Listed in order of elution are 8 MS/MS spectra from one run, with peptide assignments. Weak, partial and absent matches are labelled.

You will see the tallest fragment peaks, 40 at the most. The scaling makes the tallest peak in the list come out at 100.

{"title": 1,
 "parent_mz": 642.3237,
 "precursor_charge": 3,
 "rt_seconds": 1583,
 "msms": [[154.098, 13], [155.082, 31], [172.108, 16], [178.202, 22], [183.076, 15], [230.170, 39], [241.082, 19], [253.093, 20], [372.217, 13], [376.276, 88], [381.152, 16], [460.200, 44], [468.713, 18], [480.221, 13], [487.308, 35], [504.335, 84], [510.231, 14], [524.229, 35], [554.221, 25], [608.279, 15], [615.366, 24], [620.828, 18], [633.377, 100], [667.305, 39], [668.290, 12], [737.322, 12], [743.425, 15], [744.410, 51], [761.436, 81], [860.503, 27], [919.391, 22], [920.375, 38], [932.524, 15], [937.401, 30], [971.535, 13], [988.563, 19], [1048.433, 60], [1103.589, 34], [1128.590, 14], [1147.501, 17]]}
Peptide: QAEENLHDQVQEQK(tmt) (very strong, 99%)
Annotation: 172.108 a2; 183.076 b2-17; 230.170 tag ion; 253.093 int. HD; 372.217 y4-18^2+; 376.276 y1; 381.152 int. HDQ; 460.200 b8-18^2+; 480.221 int. NLHD; 487.308 y2-17; 504.335 y2; 524.229 b9-18^2+; 554.221 b5-18; 615.366 y3-18; 620.828 y8^2+; 633.377 y3; 667.305 b6-18; 668.290 b6-17; 743.425 y4-18; 744.410 y4-17; 761.436 y4; 860.503 y5; 919.391 b8-18; 920.375 b8-17; 937.401 b8; 971.535 y6-17; 988.563 y6; 1048.433 b9-17; 1103.589 y7; 1147.501 b10-17

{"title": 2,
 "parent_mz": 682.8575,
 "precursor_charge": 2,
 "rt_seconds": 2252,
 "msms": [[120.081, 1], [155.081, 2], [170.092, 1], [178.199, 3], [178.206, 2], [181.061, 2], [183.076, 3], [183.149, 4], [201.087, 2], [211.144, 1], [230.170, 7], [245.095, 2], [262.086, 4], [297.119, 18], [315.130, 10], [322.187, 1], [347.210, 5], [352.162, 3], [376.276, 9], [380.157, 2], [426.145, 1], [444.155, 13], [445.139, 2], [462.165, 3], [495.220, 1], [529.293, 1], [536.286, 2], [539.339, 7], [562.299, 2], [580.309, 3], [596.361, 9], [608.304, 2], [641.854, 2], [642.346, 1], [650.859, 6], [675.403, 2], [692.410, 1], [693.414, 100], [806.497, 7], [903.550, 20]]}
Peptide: EANM(ox)PLPGYK(tmt) (very strong, 99%)
Annotation: 155.081 int. PG; 183.076 b2-18; 183.149 int. PL-28; 201.087 b2; 211.144 int. PL; 230.170 tag ion; 245.095 int. M(ox)P; 262.086 int. NM(ox); 297.119 b3-18; 315.130 b3; 376.276 y1; 444.155 b4-18; 445.139 b4-17; 462.165 b4; 495.220 b5-64; 539.339 y2; 596.361 y3; 608.304 b6-64; 650.859 precursor-64^2+; 675.403 y4-18; 693.414 y4; 806.497 y5; 903.550 y6

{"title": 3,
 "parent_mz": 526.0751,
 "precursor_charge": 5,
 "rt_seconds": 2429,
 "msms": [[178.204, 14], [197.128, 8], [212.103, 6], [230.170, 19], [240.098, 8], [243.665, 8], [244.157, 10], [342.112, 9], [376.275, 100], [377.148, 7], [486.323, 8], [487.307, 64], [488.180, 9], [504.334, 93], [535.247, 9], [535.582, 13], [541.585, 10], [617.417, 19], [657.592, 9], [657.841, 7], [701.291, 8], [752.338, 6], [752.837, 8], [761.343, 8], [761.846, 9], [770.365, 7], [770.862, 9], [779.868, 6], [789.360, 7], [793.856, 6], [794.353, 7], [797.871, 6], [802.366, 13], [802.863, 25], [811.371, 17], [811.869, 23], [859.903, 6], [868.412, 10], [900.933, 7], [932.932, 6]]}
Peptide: QTM(ox)QVDEHARPQTTLEQLQK(tmt) (weak, 60%)
Annotation: 212.103 b2-18; 230.170 tag ion; 244.157 y2-17^2+; 376.275 y1; 377.148 b3; 486.323 y2-18; 487.307 y2-17; 488.180 b4-17; 504.334 y2; 617.417 y3; 701.291 b6-18; 761.343 b13-17^2+; 761.846 b13-17^2+ 13C; 811.371 b14-18^2+; 811.869 b14-17^2+; 868.412 b15-17^2+; 932.932 b16-17^2+

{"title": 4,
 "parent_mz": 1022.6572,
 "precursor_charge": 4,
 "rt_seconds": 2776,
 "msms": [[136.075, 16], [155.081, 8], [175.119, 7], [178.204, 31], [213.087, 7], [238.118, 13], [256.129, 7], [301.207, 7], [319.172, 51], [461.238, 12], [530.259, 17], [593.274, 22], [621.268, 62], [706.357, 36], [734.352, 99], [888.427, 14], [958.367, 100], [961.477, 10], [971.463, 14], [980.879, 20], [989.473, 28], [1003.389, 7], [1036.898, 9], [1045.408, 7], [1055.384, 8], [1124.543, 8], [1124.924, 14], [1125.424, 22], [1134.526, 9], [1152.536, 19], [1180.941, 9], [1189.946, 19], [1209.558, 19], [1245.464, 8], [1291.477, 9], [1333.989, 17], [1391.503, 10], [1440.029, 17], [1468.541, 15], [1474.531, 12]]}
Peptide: (tmt)-AC(cam)C(cam)LPGTYGPDC(cam)QEC(cam)QGGSERPC(cam)SGN(deam)GYC(cam)SGDGSR at M+1 (strong, 90%)
Annotation: 136.075 immonium Y; 155.081 int. PG; 175.119 y1; 213.087 int. PD; 238.118 int. PGT-18; 256.129 int. PGT; 301.207 b1; 319.172 y3; 461.238 b2; 593.274 a3; 621.268 b3; 706.357 a4; 734.352 b4; 888.427 b6; 958.367 y9; 961.477 a7; 971.463 b7-18; 980.879 y19^2+; 989.473 b7; 1055.384 y10-18; 1124.543 a8; 1124.924 y21^2+; 1125.424 y21^2+ 13C; 1134.526 b8-18; 1152.536 b8; 1180.941 y22-17^2+; 1209.558 b9; 1474.531 y14

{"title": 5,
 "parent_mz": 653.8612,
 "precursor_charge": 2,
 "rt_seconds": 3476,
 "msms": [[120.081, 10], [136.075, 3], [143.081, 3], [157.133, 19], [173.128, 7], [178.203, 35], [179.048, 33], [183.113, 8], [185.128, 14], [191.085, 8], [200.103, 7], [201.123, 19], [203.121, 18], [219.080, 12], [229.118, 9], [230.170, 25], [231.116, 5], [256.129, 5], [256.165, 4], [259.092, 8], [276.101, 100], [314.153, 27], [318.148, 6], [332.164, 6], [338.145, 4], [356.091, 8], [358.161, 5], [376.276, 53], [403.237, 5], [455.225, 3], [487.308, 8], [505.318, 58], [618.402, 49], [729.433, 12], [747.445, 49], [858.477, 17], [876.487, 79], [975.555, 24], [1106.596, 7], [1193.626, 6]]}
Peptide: ISMVEELEK(tmt) (very strong, 99%)
Annotation: 173.128 a2; 183.113 b2-18; 191.085 int. SM-28; 201.123 b2; 203.121 int. MV-28; 219.080 int. SM; 229.118 int. VE; 230.170 tag ion; 231.116 int. MV; 259.092 int. EE; 314.153 b3-18; 318.148 int. SMV; 332.164 b3; 358.161 int. VEE; 376.276 y1; 487.308 y2-18; 505.318 y2; 618.402 y3; 729.433 y4-18; 747.445 y4; 858.477 y5-18; 876.487 y5; 975.555 y6; 1106.596 y7; 1193.626 y8

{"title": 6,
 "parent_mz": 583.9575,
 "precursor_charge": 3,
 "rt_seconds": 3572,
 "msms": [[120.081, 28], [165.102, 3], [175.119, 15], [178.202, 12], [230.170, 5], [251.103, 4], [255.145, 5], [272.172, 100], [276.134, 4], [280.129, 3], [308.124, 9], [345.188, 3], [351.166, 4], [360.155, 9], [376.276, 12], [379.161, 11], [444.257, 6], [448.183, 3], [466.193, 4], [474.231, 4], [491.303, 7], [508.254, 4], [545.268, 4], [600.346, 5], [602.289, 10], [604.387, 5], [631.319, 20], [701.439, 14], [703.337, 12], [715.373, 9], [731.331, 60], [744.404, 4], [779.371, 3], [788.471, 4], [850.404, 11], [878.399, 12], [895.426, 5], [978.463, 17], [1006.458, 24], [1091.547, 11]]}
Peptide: TRSEAGEFQLPFDPR (very strong, 99%)
Annotation: 120.081 immonium F; 175.119 y1; 255.145 y2-17; 272.172 y2; 276.134 int. FQ; 345.188 b3; 360.155 int. PFD; 474.231 b4; 545.268 b5; 602.289 b6; 631.319 y5; 703.337 y12^2+; 731.331 b7; 744.404 y6; 779.371 b14-18^2+; 850.404 a8; 878.399 b8; 978.463 a9; 1006.458 b9

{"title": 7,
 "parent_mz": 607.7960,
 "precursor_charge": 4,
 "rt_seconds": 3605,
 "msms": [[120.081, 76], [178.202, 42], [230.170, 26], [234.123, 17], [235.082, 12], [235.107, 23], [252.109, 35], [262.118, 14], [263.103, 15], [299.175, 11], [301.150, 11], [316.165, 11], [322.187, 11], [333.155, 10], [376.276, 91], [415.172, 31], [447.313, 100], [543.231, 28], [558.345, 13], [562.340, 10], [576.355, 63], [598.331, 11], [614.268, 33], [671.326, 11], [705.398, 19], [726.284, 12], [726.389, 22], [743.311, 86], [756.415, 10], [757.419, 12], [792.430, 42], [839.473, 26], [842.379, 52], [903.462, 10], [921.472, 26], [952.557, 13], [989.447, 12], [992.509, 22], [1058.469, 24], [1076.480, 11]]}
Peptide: NHYQAEVFSVNFAESEEAK(tmt) (very strong, 99%)
Annotation: 120.081 immonium F; 230.170 tag ion; 234.123 int. NF-28; 235.082 b2-17; 235.107 int. FS; 252.109 b2; 262.118 int. NF; 301.150 int. SVN; 333.155 int. NFA; 376.276 y1; 415.172 b3; 447.313 y2; 543.231 b4; 558.345 y3-18; 576.355 y3; 614.268 b5; 705.398 y4; 726.284 b6-17; 743.311 b6; 792.430 y5; 842.379 b7; 903.462 y6-18; 921.472 y6; 989.447 b8; 992.509 y7; 1058.469 b9-18; 1076.480 b9

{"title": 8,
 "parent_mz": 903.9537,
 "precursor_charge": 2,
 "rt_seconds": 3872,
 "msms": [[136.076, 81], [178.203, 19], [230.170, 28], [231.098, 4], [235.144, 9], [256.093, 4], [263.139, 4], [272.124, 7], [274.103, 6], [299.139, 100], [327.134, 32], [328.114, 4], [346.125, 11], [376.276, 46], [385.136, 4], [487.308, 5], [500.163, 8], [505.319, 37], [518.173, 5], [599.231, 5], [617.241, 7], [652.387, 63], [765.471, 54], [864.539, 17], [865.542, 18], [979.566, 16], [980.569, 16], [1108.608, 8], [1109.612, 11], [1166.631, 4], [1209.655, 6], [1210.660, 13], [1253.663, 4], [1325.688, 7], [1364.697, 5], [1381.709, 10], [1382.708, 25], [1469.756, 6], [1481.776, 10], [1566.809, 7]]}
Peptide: YYVGDTEDVLFEK(tmt) (very strong, 99%)
Annotation: 136.076 immonium Y; 230.170 tag ion; 231.098 int. TE; 235.144 int. YV-28; 256.093 int. GDT-18; 263.139 int. YV; 272.124 int. VGD; 274.103 int. GDT; 299.139 a2; 327.134 b2; 328.114 int. DTE-18; 346.125 int. DTE; 376.276 y1; 487.308 y2-18; 505.319 y2; 652.387 y3; 765.471 y4; 864.539 y5; 865.542 y5 13C; 979.566 y6; 980.569 y6 13C; 1108.608 y7; 1109.612 y7 13C; 1209.655 y8; 1381.709 y10

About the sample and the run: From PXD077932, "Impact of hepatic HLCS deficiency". Species: Mus musculus. Conditions of this sample: run type: fraction series; material: liver; genotype: Hlcs floxed; time: 24 h fasted; tmt mix: eGFP-injected control and iCre-injected Hlcs liver knockout; fraction: 22. Peptides were produced with trypsin as the protease. Instrument: Orbitrap Fusion Lumos; fragmentation: HCD.